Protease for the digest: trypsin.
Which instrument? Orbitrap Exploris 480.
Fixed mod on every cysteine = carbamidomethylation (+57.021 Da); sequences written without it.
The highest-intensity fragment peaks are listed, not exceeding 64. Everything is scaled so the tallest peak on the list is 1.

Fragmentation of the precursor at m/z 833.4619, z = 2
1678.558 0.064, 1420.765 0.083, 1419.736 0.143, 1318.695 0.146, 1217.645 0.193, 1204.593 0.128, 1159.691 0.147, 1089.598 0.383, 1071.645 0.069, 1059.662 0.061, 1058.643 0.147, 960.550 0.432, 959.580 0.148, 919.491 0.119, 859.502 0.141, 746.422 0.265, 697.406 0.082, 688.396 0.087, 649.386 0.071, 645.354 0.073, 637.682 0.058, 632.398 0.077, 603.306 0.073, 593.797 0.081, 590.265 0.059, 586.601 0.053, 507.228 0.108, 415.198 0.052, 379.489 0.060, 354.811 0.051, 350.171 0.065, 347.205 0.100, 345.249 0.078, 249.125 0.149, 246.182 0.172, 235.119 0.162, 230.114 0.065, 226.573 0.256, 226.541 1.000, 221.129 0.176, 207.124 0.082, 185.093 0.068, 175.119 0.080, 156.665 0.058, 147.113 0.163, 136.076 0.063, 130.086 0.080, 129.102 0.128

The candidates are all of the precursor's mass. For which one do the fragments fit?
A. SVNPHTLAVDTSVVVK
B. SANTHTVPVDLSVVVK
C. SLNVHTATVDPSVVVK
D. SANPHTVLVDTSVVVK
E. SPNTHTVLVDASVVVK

SANPHTVLVDTSVVVK (D).

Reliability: confident
Peak labels: 147.113 y1, 246.182 y2, 345.249 y3, 632.398 y6, 959.580 y9, 1058.643 y10, 1159.691 y11, 697.406 y13++, 507.228 b5, 919.491 b9, 1420.765 b14, 129.102 y1-H2O, 130.086 y1-NH3, 688.396 y13-H2O++, 590.265 b6-H2O, 1204.593 b12-H2O